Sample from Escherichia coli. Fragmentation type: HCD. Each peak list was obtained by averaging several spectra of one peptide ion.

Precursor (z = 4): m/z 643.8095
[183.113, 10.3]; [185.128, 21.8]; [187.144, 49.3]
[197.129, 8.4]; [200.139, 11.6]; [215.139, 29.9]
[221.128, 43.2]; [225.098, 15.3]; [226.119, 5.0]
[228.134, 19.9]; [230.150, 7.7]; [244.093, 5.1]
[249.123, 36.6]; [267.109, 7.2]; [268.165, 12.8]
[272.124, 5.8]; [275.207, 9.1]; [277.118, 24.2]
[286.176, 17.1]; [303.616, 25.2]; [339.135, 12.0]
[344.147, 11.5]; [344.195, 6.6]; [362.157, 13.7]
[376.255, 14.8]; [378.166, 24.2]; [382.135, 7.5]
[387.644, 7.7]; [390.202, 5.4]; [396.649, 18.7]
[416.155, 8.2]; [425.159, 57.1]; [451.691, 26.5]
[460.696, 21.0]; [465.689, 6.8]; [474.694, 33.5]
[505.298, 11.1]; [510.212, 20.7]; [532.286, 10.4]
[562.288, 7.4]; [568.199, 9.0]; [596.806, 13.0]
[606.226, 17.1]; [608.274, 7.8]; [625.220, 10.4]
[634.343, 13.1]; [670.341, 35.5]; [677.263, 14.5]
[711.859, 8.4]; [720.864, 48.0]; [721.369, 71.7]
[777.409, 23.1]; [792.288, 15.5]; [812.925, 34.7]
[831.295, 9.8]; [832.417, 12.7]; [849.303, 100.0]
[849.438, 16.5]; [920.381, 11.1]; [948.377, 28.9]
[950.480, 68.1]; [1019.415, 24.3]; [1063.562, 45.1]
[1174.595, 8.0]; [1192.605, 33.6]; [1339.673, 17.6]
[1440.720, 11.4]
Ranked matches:
#1 SHHEDADGVALTFELTQSEETKK (prob. 0.99)
Molecular formula: C109H170N30O42; Explained intensity: 84%; Stretches of unproven order: S1-H2, E4-D5
Explained peaks: 275.207 is y2; 376.255 is y3; 505.298 is y4; 634.343 is y5; 721.369 is y6; 849.438 is y7; 950.480 is y8; 1063.562 is y9; 532.286 is y9^2; 1192.605 is y10; 596.806 is y10^2; 1339.673 is y11; 670.341 is y11^2; 1440.720 is y12; 720.864 is y12^2; 777.409 is y13^2; 812.925 is y14^2; 225.098 is b2; 362.157 is b3; 606.226 is b5; 303.616 is b5^2; 677.263 is b6; 339.135 is b6^2; 792.288 is b7; 396.649 is b7^2; 425.159 is b8^2; 948.377 is b9; 474.694 is b9^2; 1019.415 is b10; 510.212 is b10^2; 711.859 is y12-H2O^2; 344.147 is b3-H2O; 387.644 is b7-H2O^2; 831.295 is b8-H2O; 416.155 is b8-H2O^2; 465.689 is b9-H2O^2; 608.274 is b12-H2O^2; 920.381 is a9; 185.128 is int AL; 187.144 is int LT-CO; 197.129 is int LT-H2O; 215.139 is int LT; 221.128 is int TF-CO; 228.134 is int GVA; 230.150 is int TK; 244.093 is int ADG; 249.123 is int TF; 267.109 is int HE; 268.165 is int ALT-H2O; 272.124 is int DGV; 277.118 is int FE; 286.176 is int ALT; 378.166 is int TFE; 382.135 is int HED; 390.202 is int FEL